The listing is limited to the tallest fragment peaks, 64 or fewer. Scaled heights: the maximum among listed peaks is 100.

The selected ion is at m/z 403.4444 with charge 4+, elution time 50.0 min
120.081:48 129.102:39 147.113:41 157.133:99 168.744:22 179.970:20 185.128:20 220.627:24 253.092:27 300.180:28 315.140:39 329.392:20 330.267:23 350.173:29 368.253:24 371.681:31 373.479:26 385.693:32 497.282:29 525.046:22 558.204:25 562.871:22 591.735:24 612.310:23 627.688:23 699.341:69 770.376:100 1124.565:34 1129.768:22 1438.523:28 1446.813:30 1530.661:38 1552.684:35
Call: ALDHAM(+15.99)SVASDHNVK, probability 0.90
Elemental formula: C66H107N21O24S
Theoretical neutral mass: 1609.7519 Da
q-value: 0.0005
Measured neutral mass: 1609.748 Da
Peak assignments: 147.113 y1 | 497.282 y4 | 612.310 y5 | 699.341 y6 | 350.173 y6++ | 770.376 y7 | 385.693 y7++ | 185.128 b2 | 129.102 y1-H2O | 157.133 a2

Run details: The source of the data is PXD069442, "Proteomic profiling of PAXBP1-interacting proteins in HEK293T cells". organism=Homo sapiens. For digestion, trypsin was used. Recorded with HCD fragmentation (instrument: Orbitrap Fusion).